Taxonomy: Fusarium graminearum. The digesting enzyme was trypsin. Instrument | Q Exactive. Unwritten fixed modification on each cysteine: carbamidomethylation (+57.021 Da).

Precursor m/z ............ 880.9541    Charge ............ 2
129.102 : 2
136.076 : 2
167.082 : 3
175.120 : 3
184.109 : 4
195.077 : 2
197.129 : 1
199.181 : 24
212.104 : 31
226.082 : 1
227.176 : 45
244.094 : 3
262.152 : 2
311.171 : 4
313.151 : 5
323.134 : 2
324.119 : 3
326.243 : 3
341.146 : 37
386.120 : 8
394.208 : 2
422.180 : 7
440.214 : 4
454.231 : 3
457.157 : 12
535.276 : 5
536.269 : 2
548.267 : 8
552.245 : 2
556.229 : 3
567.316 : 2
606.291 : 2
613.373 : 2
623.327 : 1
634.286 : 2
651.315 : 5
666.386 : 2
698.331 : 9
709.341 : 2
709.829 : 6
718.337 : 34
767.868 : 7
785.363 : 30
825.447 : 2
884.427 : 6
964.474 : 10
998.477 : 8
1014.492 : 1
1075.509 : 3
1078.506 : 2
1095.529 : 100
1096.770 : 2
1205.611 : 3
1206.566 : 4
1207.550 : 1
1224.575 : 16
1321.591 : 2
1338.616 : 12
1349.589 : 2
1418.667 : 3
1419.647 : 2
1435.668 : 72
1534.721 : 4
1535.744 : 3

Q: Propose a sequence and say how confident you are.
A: ILVPNEPNVSYICSR
Confidence: 0.99

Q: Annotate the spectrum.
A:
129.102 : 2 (?)
136.076 : 2 (immonium Y)
167.082 : 3 (?)
175.120 : 3 (y1)
184.109 : 4 (internal PN-28)
195.077 : 2 (?)
197.129 : 1 (internal VP)
199.181 : 24 (a2)
212.104 : 31 (internal PN)
226.082 : 1 (internal NE-18)
227.176 : 45 (b2)
244.094 : 3 (internal NE)
262.152 : 2 (y2)
311.171 : 4 (internal VPN)
313.151 : 5 (?)
323.134 : 2 (internal PNE-18)
324.119 : 3 (?)
326.243 : 3 (b3)
341.146 : 37 (internal PNE)
386.120 : 8 (?)
394.208 : 2 (?)
422.180 : 7 (y3)
440.214 : 4 (internal VPNE)
454.231 : 3 (?)
457.157 : 12 (?)
535.276 : 5 (?)
536.269 : 2 (?)
548.267 : 8 (y9^2)
552.245 : 2 (internal PNEPN)
556.229 : 3 (?)
567.316 : 2 (?)
606.291 : 2 (?)
613.373 : 2 (?)
623.327 : 1 (?)
634.286 : 2 (?)
651.315 : 5 (internal PNEPNV)
666.386 : 2 (b6)
698.331 : 9 (y5)
709.341 : 2 (?)
709.829 : 6 (y12-17^2)
718.337 : 34 (y12^2)
767.868 : 7 (y13^2)
785.363 : 30 (y6)
825.447 : 2 (?)
884.427 : 6 (y7)
964.474 : 10 (?)
998.477 : 8 (y8)
1014.492 : 1 (?)
1075.509 : 3 (?)
1078.506 : 2 (y9-17)
1095.529 : 100 (y9)
1096.770 : 2 (?)
1205.611 : 3 (?)
1206.566 : 4 (y10-18)
1207.550 : 1 (y10-17)
1224.575 : 16 (y10)
1321.591 : 2 (y11-17)
1338.616 : 12 (y11)
1349.589 : 2 (?)
1418.667 : 3 (?)
1419.647 : 2 (?)
1435.668 : 72 (y12)
1534.721 : 4 (?)
1535.744 : 3 (?)

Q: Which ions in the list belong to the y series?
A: y1, y2, y3, y5, y6, y7, y8, y9, y10, y11, y12 and y13.

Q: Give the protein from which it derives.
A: Protein kinase domain-containing protein (FUG_LOCUS122030, A0A2H3HJG0, Gibberella zeae), residues 185 to 199.

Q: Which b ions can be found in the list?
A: b2, b3 and b6.